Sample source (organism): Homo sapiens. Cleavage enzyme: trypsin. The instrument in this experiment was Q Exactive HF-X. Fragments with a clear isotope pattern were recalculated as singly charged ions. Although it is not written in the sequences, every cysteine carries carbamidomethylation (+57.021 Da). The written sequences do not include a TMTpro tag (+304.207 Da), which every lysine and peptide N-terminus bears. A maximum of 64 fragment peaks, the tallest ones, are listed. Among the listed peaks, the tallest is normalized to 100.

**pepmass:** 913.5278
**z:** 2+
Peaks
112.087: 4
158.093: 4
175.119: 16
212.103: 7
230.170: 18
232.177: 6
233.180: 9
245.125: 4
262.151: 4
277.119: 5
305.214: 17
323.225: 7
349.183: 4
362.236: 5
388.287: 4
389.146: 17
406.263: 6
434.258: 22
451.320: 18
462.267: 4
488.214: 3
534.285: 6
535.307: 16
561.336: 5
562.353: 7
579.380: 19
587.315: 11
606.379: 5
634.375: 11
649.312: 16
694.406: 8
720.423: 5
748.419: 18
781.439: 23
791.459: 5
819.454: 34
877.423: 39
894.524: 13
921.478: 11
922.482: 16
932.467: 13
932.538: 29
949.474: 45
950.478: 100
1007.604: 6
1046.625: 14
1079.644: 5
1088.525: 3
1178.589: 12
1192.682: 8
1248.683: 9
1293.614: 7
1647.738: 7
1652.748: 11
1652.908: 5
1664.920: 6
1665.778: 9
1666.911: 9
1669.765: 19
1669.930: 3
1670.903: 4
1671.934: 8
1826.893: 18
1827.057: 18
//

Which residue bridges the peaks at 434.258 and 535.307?
Measured gap 101.049 versus residue mass 101.048: a match to threonine (T).

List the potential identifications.
#1 ETVNALISDQK 0.99

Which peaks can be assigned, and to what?
305.214	whole tag
406.263	a1
434.258	b1
451.320	y1
535.307	b2
562.353	y2-NH3
579.380	y2
606.379	a3
634.375	b3
694.406	y3
720.423	a4
748.419	b4
781.439	y4
791.459	a5
819.454	b5
894.524	y5
932.538	b6
1007.604	y6
1192.682	y8

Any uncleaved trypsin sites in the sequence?
Missed cleavages: none.